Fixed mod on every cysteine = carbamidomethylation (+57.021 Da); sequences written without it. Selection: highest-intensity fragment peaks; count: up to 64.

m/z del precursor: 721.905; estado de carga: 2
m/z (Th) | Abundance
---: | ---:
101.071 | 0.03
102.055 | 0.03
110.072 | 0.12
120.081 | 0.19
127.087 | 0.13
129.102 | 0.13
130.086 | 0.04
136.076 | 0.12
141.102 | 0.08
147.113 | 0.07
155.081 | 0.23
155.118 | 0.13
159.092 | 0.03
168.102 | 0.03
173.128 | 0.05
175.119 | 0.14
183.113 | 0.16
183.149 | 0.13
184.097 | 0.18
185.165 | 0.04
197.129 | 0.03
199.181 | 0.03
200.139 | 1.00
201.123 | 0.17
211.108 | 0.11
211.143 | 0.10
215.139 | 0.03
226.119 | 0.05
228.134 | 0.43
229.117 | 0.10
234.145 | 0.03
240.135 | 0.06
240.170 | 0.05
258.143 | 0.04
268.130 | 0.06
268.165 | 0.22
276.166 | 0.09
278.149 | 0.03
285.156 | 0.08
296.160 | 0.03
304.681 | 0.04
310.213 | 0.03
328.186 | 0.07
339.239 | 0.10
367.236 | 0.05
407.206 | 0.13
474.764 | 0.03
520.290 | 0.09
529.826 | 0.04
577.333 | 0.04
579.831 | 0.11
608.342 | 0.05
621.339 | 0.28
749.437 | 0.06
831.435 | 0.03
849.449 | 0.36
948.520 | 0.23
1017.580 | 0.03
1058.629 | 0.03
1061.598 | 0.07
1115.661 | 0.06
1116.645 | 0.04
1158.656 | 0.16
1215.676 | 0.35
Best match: NIGPLVK(+100.02)TIMTR, near certain
Modifications: succinylation on K7
Theoretical neutral mass: 1441.7963 Da
Matched intensity: 67%
Cleavages seen: 10 of 11
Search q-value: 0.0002
Source protein: NADH-ubiquinone oxidoreductase 75 kDa subunit, mitochondrial (Ndufs1, Q91VD9)
Residues: 164-175
Precursor neutral mass: 1441.795 Da
Residues whose order the peaks leave open: N1-I2
Marked peaks: 127.087 [GP-CO internal] | 155.081 [GP internal] | 175.119 [y1] | 183.149 [PL-CO internal] | 197.129 [TI-H2O internal] | 200.139 [a2] | 211.108 [b2-NH3] | 211.143 [PL internal] | 215.139 [TI internal] | 228.134 [b2] | 268.130 [b3-NH3] | 268.165 [IGP internal] | 276.166 [y2] | 285.156 [b3] | 310.213 [PLV internal] | 328.186 [VK(+100.02) internal] | 367.236 [GPLV internal] | 407.206 [y3] | 474.764 [y7^2] | 520.290 [y4] | 577.333 [b6-NH3] | 579.831 [y9^2] | 608.342 [y10^2] | 621.339 [y5] | 831.435 [y6-H2O] | 849.449 [y6] | 948.520 [y7] | 1061.598 [y8] | 1158.656 [y9] | 1215.676 [y10]

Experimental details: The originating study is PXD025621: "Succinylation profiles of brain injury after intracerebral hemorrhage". The sample was prepared from Mus musculus. Digestion enzyme: trypsin. Acquired on Q Exactive HF with HCD.